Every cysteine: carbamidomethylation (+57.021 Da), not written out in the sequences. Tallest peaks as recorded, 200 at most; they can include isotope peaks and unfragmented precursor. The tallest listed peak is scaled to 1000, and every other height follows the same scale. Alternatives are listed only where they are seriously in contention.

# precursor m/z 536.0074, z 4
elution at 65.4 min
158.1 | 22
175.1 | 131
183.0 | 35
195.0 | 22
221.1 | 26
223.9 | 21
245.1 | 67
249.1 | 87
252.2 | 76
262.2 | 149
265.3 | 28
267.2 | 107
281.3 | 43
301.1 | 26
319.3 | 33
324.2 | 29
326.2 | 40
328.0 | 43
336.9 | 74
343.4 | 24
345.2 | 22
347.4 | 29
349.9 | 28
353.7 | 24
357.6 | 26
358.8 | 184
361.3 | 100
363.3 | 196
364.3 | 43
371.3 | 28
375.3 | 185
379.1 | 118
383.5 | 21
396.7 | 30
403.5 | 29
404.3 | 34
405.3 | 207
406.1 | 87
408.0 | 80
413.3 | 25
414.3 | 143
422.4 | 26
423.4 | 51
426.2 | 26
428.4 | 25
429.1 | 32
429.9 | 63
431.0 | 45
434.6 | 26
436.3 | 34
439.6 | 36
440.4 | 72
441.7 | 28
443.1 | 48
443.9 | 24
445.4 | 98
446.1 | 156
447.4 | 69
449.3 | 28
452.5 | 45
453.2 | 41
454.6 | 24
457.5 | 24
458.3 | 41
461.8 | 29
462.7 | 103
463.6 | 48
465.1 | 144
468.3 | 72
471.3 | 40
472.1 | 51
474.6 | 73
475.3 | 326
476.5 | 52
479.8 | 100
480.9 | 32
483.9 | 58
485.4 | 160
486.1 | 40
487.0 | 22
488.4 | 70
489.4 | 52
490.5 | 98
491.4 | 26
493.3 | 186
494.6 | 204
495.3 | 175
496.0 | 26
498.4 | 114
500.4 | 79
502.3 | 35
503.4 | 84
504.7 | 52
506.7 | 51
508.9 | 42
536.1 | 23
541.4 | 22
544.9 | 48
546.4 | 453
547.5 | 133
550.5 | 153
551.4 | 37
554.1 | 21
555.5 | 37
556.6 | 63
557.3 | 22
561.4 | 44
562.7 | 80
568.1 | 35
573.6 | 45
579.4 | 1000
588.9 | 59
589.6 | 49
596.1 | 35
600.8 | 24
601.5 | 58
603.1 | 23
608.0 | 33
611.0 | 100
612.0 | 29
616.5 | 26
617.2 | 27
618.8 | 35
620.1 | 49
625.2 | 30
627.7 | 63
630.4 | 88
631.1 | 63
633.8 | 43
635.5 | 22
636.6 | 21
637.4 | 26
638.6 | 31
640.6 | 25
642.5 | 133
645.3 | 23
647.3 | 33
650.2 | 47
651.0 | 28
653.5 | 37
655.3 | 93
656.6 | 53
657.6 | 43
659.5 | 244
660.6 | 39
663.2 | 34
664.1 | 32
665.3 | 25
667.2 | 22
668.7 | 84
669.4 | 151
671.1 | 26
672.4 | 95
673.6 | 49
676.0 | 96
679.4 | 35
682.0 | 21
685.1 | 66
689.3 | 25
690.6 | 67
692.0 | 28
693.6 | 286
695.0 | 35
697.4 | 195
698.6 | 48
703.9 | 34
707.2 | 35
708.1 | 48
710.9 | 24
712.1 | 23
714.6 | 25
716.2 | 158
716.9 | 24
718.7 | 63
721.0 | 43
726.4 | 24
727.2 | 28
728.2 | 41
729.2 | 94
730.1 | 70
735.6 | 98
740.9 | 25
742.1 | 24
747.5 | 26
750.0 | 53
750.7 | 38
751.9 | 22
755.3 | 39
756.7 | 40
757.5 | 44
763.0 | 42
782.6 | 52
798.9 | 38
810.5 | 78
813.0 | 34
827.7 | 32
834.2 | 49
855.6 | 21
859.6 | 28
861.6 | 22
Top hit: HNGPEHWHKDFPIANGER - 99%
Mods: none
Molecular formula: C95H133N31O27
Theoretical neutral mass: 2139.9987 Da
Explained intensity: 25%
Backbone bonds with an ion: 10 of 17
Protein's organism: Bos taurus
Stretches of unproven order: H1-P4, E5-H6, K9-F11, G16-E17
Fragment assignments: y(1) at 175.1, y(3) at 361.3, y(4) at 475.3, y(4) 13C at 476.5, b(8)^2+ at 498.4, y(5) at 546.4, y(5) 13C at 547.5, y(14)^3+ at 579.4, b(10)-H2O^2+ at 611.0, y(11)^2+ at 642.5, b(6)-NH3 at 655.3, y(6) at 659.5, y(6) 13C at 660.6, b(6) at 672.4, b(11)^2+ at 693.6, y(12)^2+ at 735.6

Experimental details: The sample derives from Bos taurus. Sample details: material: brain cortex; health: healthy; treatment: aged (16-24 years). Enzyme used for proteolysis: trypsin. Setup: LTQ Orbitrap, CID. Fragment masses are of low resolution, good to about 0.5 m/z.